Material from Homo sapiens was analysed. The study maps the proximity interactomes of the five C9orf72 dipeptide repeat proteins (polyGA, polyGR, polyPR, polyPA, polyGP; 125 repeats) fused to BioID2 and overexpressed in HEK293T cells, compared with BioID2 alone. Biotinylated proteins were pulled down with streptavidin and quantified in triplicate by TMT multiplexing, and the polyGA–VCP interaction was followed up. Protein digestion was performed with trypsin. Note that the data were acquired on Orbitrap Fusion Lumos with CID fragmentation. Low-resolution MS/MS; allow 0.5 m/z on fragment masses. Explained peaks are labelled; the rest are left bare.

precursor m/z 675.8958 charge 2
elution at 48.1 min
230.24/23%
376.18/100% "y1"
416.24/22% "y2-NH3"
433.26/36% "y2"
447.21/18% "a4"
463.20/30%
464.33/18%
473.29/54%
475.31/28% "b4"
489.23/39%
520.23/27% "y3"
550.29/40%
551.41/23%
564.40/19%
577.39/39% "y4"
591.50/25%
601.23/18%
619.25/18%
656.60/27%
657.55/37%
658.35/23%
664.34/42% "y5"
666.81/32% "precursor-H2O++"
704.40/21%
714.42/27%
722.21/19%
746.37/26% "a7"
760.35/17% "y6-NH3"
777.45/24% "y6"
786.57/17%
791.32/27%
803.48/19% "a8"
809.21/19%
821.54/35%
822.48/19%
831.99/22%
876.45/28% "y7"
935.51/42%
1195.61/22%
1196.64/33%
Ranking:
1. TPYIVLSGSGK(+229.16) (prob. 99%)
PTMs: a TMT 6/10/11-plex tag on K11
Formula: C59[13C]4H104N13[15N]O18
Theoretical neutral mass: 1349.7758 Da
Error: +1.0 ppm
Matched intensity: 40%
Cleavages seen: 7 of 10
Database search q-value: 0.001
Protein: U4/U6.U5 tri-snRNP-associated protein 1 (SART1, O43290)
Taxon: Homo sapiens